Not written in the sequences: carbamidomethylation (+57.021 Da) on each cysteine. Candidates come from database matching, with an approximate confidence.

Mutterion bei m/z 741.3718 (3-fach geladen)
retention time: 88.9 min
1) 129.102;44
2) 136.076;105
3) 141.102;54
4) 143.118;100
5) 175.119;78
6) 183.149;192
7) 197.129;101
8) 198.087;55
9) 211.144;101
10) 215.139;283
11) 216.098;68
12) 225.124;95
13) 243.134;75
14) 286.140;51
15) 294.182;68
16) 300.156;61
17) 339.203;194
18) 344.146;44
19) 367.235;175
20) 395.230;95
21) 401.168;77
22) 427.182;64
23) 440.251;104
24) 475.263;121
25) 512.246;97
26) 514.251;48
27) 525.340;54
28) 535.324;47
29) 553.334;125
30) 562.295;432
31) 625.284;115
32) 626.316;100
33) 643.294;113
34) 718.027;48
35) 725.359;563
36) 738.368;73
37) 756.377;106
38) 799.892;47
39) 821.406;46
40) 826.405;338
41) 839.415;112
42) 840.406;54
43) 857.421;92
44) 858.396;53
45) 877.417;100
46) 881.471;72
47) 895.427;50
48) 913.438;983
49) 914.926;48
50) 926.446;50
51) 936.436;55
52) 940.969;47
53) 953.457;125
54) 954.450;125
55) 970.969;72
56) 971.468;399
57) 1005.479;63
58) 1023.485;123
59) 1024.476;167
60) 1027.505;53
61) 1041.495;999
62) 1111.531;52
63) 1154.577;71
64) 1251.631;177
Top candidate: EIGIDDITNPLQSTYSSNVR
Certainty: 0.99
Calculated mass: 2221.0863 Da | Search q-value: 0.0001 | Neutral mass: 2221.094 Da
Assigned peaks:
136.08: imm. Y
175.12: y1
183.15: internal PL-CO
198.09: internal TN-H2O
211.14: internal PL
215.14: a2
216.10: internal TN
225.12: b2-H2O
243.13: b2
286.14: internal GID
300.16: b3
339.20: internal PLQ
344.15: internal IDD
395.23: b4-H2O
401.17: internal GIDD
475.26: y4
512.25: y9-H2O²⁺
562.30: y5
625.28: b6-H2O
626.32: y11²⁺
643.29: b6
725.36: y6
738.37: b7-H2O
756.38: b7
826.41: y7
839.42: b8-H2O
857.42: b8
895.43: y8-H2O
913.44: y8
953.46: b9-H2O
954.45: b9-NH3
971.47: b9
1023.49: y9-H2O
1024.48: y9-NH3
1041.50: y9
1154.58: y10
1251.63: y11

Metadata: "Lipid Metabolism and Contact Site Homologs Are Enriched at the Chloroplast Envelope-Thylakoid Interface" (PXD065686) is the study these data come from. Taxon: Lathyrus oleraceus. The sample: material: chloroplast membrane fraction; extract: sucrose gradient membrane fraction, in-gel tryptic digest. Proteolysis: trypsin. Instrument | Orbitrap Eclipse.